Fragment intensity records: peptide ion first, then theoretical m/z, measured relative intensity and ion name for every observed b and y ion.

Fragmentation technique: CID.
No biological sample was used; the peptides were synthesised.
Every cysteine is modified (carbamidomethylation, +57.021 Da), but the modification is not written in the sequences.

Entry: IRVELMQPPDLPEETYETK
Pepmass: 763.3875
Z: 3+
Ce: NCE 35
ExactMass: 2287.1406
peak_mz    Int.       label
================================
248.160    2          y2
270.192    3          b2
321.161    2          y5(2+)
369.261    2          b3
371.718    11         b6(2+)
377.203    4          y3
435.747    39         b7(2+)
450.203    2          y7(2+)
484.273    21         b8(2+)
498.730    64         y8(2+)
532.800    5          b9(2+)
540.266    12         y4
555.272    20         y9(2+)
590.313    14         b10(2+)
611.388    27         b5
612.785    10         y10(2+)
641.314    11         y5
646.855    217        b11(2+)
661.312    10         y11(2+)
695.382    10         b12(2+)
709.838    999        y12(2+)
742.428    93         b6
770.357    8          y6
773.867    5          y13(2+)
824.424    15         b14(2+)
870.487    452        b7
874.948    33         b15(2+)
895.930    8          y15(2+)
899.399    19         y7
956.480    16         b16(2+)
960.451    6          y16(2+)
967.539    6          b8
996.452    157        y8
1009.985   8          y17(2+)
1021.001   24         b17(2+)
1064.592   1          b9
1071.525   29         b18(2+)
1088.036   4          y18(2+)
1109.536   12         y9
1179.619   10         b10
1224.563   6          y10
1292.703   33         b11
1321.616   33         y11
1389.756   1          b12
1418.669   53         y12
END

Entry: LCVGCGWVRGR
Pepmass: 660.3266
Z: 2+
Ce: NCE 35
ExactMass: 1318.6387
peak_mz    Int.       label
================================
232.140    587        y2
274.122    933        b2
337.198    26         y5(2+)
365.709    96         y6(2+)
373.190    185        b3
388.242    134        y3
430.212    86         b4
445.724    204        y7(2+)
474.235    463        y8(2+)
487.310    203        y4
523.769    928        y9(2+)
573.271    173        b10(2+)
590.242    100        b5
603.785    999        y10(2+)
647.264    60         b6
673.389    125        y5
730.411    314        y6
833.343    123        b7
890.441    243        y7
932.412    194        b8
947.463    354        y8
1046.531   273        y9
1088.513   533        b9
1145.534   364        b10
1206.562   12         y10
END

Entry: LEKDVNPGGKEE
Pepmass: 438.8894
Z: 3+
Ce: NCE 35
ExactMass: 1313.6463
peak_mz    Int.       label
================================
148.060    4          y1
186.118    2          b3(2+)
243.134    63         b2
260.124    1          y5(2+)
277.103    3          y2
308.650    999        y6(2+)
350.187    112        b6(2+)
365.672    24         y7(2+)
371.229    2          b3
398.714    36         b7(2+)
405.198    8          y3
415.206    9          y8(2+)
427.224    91         b8(2+)
455.735    2          b9(2+)
462.219    75         y4
486.256    13         b4
519.241    119        y5
536.767    180        y10(2+)
584.304    29         b11(2+)
585.324    44         b5
601.288    67         y11(2+)
616.294    387        y6
699.367    194        b6
730.337    1          y7
796.420    1          b7
829.405    1          y8
910.463    1          b9
944.432    1          y9
END

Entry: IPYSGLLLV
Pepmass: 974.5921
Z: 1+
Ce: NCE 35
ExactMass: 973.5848
peak_mz    Int.       label
================================
344.254    2          y3
374.207    15         b3
457.338    2          y4
461.239    24         b4
514.360    1          y5
518.261    151        b5
601.392    28         y6
631.345    561        b6
744.429    999        b7
764.455    16         y7
857.513    676        b8
861.508    65         y8
END

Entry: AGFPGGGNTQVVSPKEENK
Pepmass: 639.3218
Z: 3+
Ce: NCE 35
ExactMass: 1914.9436
peak_mz    Int.       label
================================
260.124    1          y4(2+)
261.156    17         y2
276.134    52         b3
373.187    15         b4
390.198    3          y3
416.214    10         y7(2+)
430.208    14         b5
487.230    13         b6
515.282    2          y9(2+)
544.251    7          b7
579.312    6          y10(2+)
629.836    59         y11(2+)
647.336    1          y5
658.294    1          b8
686.857    9          y12(2+)
699.362    1          b15(2+)
715.368    37         y13(2+)
743.878    67         y14(2+)
744.389    67         y6
759.342    3          b9
763.884    5          b16(2+)
772.389    176        y15(2+)
820.916    999        y16(2+)
828.405    22         b17(2+)
831.421    7          y7
885.426    8          b18(2+)
887.401    4          b10
894.450    13         y17(2+)
922.961    1          y18(2+)
930.489    4          y8
986.469    3          b11
1029.557   1          y9
1085.537   2          b12
1157.616   1          y10
1172.569   1          b13
1269.622   1          b14
END

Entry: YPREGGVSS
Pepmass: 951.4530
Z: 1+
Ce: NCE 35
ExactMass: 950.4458
peak_mz    Int.       label
================================
292.150    1          y3
349.172    8          y4
406.193    3          y5
417.224    99         b3
535.236    21         y6
546.267    137        b4
603.289    32         b5
660.310    57         b6
691.337    999        y7
759.378    129        b7
788.390    142        y8
846.410    379        b8
END

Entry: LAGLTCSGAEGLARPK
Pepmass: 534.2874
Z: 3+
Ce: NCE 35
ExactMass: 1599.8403
peak_mz    Int.       label
================================
185.128    51         b2
236.156    1          y4(2+)
242.150    27         b3
244.166    3          y2
321.208    2          y6(2+)
355.234    24         b4
385.730    3          y7(2+)
400.267    3          y3
421.248    4          y8(2+)
449.759    2          y9(2+)
456.282    9          b5
471.304    4          y4
493.275    8          y10(2+)
573.290    45         y11(2+)
584.388    2          y5
616.312    3          b6
623.814    254        y12(2+)
641.409    3          y6
679.348    7          b14(2+)
680.356    55         y13(2+)
703.344    1          b7
708.867    999        y14(2+)
727.875    2          b15(2+)
744.385    173        y15(2+)
760.366    1          b8
770.452    4          y7
831.403    1          b9
841.489    1          y8
898.510    1          y9
1017.467   2          b11
END